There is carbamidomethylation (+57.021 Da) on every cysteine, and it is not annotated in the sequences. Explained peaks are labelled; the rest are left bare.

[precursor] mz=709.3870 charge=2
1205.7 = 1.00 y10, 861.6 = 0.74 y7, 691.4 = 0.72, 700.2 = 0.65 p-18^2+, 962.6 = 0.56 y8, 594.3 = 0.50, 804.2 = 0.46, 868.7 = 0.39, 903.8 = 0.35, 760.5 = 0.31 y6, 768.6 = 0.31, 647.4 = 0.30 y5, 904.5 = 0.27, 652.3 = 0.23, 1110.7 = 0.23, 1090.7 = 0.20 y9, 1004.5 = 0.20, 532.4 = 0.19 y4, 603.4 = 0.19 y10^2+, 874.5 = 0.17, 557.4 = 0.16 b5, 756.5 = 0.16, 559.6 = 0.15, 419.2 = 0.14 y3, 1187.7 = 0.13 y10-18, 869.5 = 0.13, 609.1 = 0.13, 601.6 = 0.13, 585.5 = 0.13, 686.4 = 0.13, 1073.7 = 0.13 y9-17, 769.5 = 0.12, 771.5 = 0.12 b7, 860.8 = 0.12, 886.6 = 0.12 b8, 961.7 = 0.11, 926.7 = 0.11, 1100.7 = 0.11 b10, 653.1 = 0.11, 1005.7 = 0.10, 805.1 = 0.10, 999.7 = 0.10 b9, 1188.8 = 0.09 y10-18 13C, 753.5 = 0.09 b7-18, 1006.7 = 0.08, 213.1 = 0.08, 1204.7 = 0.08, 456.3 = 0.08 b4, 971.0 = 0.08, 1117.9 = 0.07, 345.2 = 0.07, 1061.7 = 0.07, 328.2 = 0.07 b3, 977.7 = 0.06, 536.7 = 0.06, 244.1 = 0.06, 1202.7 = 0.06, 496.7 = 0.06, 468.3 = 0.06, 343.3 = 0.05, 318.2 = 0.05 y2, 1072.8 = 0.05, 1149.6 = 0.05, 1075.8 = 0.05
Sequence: LVDQTTLDLTYK[Label:13C(6)15N(2)] (prob. 99%)
Modifications: a heavy SILAC label on K12; Chemical formula: C57[13C]6H104N12[15N]2O22; Monoisotopic mass: 1416.7592 Da; Error: +0.2 ppm; Intensity explained: 45%; Protein: Cytidylate kinase (cmk, A6QH26); Protein positions: 57-68; Observed mass: 1416.759 Da; Order not shown by the fragments: L1-V2, Y11-K12

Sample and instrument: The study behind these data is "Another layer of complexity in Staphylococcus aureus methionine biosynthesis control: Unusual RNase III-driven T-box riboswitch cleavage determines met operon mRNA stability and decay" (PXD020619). The biological material was derived from Staphylococcus aureus subsp. aureus str. Newman. Experimental condition: strain: Newman; material: cells; medium: chemically defined medium without methionine; treatment: methionine addition after methionine deprivation; dose: 10 mM methionine. Protease: trypsin. Expect fragment mass errors of up to 0.5 m/z.